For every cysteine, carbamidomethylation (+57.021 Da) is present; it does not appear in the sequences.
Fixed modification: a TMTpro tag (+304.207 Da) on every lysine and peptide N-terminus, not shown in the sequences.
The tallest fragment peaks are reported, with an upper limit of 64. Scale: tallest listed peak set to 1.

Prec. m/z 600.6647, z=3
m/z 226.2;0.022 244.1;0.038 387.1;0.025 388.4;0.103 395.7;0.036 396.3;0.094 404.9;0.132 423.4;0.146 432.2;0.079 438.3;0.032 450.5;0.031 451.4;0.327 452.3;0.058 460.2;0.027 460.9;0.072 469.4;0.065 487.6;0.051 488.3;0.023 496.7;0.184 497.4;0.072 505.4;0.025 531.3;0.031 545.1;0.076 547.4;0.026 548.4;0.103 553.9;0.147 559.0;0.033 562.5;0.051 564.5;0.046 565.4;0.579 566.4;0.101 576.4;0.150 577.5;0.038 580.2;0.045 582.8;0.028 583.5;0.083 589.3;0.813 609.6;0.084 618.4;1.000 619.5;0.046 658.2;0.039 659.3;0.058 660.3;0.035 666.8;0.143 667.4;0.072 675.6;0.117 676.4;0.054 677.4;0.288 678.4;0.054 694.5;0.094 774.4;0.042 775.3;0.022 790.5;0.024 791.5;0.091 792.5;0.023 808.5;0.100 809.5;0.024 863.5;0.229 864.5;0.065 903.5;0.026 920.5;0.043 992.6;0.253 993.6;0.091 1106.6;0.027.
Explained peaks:
451.4 y1 +K
226.2 y1++
565.4 y2 +N
694.5 y3 +E
808.5 y4 +N
404.9 y4++
469.4 y5++ +E
562.5 y6++ +W
505.4 b2 +SL
576.4 b3 +A
677.4 b4 +T
863.5 b5 +W
432.2 b5++
992.6 b6 +E
496.7 b6++
1106.6 b7 +N
618.4 b8++ +E
675.6 b9++ +N
547.4 y2-H2O
790.5 y4-H2O
791.5 y4-NH3
920.5 y5-NH3
423.4 b5-H2O++
609.6 b8-H2O++
548.4 a3 or y2-NH3
452.3 y1 13C
566.4 y2 13C
577.5 b3 13C
678.4 b4 13C
792.5 y4-NH3 13C
809.5 y4 13C
864.5 b5 13C
993.6 b6 13C
Interpretation: SLATWENENK - near certain, 99%
Mods: only the fixed ones | Monoisotopic mass: 1798.9711 Da | Mass error: +0.7 ppm | Intensity explained: 66% | Backbone bonds with an ion: 8 of 9 | Order not fixed by the main ion series: S1-L2

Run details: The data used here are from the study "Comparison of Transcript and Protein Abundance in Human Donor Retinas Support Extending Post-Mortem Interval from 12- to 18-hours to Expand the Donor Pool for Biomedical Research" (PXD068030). The sample originates from Homo sapiens. Conditions of this sample: material: retina (macular punch inferior to fovea); mixed in multiplex: post-mortem interval 12 h and 18 h, 7 donors; fraction: high pH fraction 27% acetonitrile. Peptides were generated by digestion with trypsin. How were the spectra acquired? On Orbitrap Eclipse, using CID. Low-resolution MS/MS; allow 0.5 m/z on fragment masses.